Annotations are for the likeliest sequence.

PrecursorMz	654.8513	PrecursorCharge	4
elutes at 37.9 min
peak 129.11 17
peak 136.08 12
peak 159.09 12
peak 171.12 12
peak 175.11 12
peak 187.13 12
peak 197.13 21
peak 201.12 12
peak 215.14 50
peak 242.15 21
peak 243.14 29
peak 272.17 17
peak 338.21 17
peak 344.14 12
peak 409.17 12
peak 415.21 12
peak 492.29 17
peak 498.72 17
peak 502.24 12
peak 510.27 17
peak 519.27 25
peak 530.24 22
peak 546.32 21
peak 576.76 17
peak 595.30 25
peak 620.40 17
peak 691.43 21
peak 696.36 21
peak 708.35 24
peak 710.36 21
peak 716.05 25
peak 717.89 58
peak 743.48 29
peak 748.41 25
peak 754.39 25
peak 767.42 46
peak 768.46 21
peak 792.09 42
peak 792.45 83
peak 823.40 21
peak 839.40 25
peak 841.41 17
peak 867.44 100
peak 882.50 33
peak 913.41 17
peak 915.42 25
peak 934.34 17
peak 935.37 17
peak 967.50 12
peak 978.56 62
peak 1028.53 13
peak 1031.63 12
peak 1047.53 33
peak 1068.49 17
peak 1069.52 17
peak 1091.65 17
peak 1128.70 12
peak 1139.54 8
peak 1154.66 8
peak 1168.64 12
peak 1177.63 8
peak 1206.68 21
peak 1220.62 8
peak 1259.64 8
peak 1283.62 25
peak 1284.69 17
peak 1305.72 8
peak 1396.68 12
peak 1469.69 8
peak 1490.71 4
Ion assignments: y4 = 492.29, y5 = 620.40, y6 = 691.43, y8 = 978.56, y9 = 1091.65, y9^2 = 546.32, y10 = 1206.68, y11 = 1305.72, y12^2 = 717.89, y13^2 = 767.42, y19^3 = 716.05, y20^3 = 754.39, y21^3 = 792.09, b3-18 = 338.21, b6-18 = 696.36, b8-18 = 867.44, a2 = 215.14, imm W = 159.09
Assignment: EILDSRGNPTVEVDLWTAKGLFR
Reliability: 99%
Modified residues: none; Elemental formula: C117H186N32O36; Mass error: +2.0 ppm; Share of listed intensity explained: 38%; Cleavages seen: 12 of 22; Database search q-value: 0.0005

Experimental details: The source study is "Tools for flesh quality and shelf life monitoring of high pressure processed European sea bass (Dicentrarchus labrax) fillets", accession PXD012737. The biological source of the sample is Dicentrarchus labrax. Myofibrillar (Tris/DTT/SDS) or sarcoplasmic (Tris) muscle extracts, acrylamide alkylation, short-GeLC in-gel trypsin digestion, C18 cleanup; nanoLC ChromXP C18 45 min gradient, TripleTOF 5600, IDA library of pooled mixture then SWATH per pool. The sample: run type: pooled QC. For digestion, trypsin was used. Spectrometer: TripleTOF 5600.